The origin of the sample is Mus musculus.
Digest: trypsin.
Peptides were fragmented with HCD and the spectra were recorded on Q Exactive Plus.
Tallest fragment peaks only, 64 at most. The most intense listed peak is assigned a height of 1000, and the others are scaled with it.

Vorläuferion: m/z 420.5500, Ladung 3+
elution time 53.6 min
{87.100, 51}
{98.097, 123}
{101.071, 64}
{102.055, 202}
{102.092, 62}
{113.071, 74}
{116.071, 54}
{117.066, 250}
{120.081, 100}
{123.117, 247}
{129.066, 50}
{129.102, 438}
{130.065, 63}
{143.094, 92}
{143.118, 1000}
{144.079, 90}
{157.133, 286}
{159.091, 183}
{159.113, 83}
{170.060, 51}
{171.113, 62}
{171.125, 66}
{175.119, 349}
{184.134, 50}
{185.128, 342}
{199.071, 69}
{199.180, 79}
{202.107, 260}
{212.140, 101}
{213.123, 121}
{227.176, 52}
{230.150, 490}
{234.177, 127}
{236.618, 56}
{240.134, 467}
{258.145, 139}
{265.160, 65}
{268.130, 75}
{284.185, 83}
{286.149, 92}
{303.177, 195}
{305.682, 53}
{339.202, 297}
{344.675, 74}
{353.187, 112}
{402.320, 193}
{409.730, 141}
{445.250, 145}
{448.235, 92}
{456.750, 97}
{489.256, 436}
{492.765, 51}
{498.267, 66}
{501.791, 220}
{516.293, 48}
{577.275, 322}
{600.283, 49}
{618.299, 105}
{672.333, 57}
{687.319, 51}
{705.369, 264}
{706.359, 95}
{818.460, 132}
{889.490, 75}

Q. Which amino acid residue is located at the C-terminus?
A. R, that is, arginine.

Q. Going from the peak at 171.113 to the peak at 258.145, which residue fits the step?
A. Gap: 87.032 | Match: serine (S) | Residue mass: 87.032

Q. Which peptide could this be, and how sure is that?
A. {"[Carbamidomethyl]-LSVPTSEWQR": 0.85}

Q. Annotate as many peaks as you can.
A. 101.071 (imm. Q) | 102.055 (imm. E) | 143.118 (a1) | 159.091 (imm. W) | 171.113 (b1) | 175.119 (y1) | 230.150 (a2) | 236.618 (y3-NH3²⁺) | 240.134 (b2-H2O) | 258.145 (b2) | 286.149 (y2-NH3) | 303.177 (y2) | 339.202 (b3-H2O) | 489.256 (y3) | 600.283 (y4-H2O) | 618.299 (y4) | 687.319 (y5-H2O)

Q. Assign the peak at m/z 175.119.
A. It is y1 at m/z 175.119: the last residue (R), charge 1+.

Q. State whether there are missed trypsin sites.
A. There are none.

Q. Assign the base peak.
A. m/z 143.118 is a1: the first residue (L), charge 1+, minus CO.